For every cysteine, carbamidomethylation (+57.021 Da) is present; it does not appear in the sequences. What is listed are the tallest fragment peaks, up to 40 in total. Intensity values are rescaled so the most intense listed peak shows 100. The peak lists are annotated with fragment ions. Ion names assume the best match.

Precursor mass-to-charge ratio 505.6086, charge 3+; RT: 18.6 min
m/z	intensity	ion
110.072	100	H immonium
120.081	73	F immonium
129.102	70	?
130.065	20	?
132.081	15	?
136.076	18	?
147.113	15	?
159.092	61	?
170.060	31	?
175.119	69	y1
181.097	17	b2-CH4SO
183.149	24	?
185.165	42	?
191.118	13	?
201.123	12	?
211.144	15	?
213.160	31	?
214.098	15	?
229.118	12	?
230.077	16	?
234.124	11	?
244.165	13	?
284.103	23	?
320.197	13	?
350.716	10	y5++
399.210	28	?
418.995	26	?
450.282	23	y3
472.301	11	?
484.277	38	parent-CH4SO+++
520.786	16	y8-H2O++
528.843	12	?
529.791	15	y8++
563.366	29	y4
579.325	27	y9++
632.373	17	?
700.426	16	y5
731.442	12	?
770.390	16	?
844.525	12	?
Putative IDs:
1) M[+15.9949]PIVEQTHLFKR: 0.99
Modifications: oxidation on M1; Chemical formula: C68H111N19O18S; Monoisotopic mass: 1513.8075 Da; Precursor mass error: -2.3 ppm; Intensity explained: 42%; Bond coverage: 6 of 11; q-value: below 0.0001; From protein: Histidine--tRNA ligase (hisS, B6EGY8); Residues: 45-56; Neutral mass: 1513.804 Da; Order not shown by the fragments: M1-I3, E5-T7, F10-K11

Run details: The biological source of the sample is Aliivibrio salmonicida LFI1238. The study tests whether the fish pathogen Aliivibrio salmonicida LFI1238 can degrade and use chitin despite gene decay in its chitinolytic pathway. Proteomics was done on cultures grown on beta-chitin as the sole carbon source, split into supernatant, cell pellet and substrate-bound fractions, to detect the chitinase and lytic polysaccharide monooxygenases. Recorded for this sample: strain: LFI1238; medium: minimal medium with 1% beta-chitin as sole carbon source; time: mid-exponential phase. Proteins were proteolysed with trypsin. Fragmentation by HCD; spectra measured on Q Exactive.